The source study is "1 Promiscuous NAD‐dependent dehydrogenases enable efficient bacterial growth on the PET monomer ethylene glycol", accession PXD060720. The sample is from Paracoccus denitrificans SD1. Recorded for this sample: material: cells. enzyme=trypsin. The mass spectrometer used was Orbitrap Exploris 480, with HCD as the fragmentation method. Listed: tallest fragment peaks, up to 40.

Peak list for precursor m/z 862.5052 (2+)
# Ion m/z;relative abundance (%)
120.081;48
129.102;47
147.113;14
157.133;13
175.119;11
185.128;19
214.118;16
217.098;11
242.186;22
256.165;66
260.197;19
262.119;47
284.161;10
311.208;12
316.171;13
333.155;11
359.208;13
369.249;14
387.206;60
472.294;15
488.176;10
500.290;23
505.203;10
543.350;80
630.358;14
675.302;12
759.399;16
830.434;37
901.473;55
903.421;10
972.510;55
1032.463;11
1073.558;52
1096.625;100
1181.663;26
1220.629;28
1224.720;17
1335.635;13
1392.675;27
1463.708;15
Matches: {"ALAMLKPVLEDPSVLK": "high"}
Modifications: none; Backbone bonds with an ion: 8 of 15; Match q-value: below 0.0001; From protein: DNA polymerase I (polA, A1B356); Position in protein: 413-428; Organism: Paracoccus denitrificans; Measured neutral mass: 1722.996 Da
Annotation: 129.102 is y1-H2O; 147.113 is y1; 157.133 is a2; 185.128 is b2; 242.186 is y2-H2O; 256.165 is b3; 260.197 is y2; 284.161 is int. PSV; 316.171 is int. LAM; 359.208 is a4; 387.206 is b4; 472.294 is a5; 500.290 is b5; 543.350 is y5; 1096.625 is y10; 1181.663 is b11; 1224.720 is y11
Probable second peptide in the scan: FNAGDFTAAAEAEALAR (2+, m/z 862.91): 175.119 is y1; 262.119 is b2; 333.155 is b3; 505.203 is b5; 630.358 is y6; 759.399 is y7; 830.434 is y8; 901.473 is y9; 972.510 is y10; 1073.558 is y11; 1220.629 is y12; 1392.675 is y14; 1463.708 is y15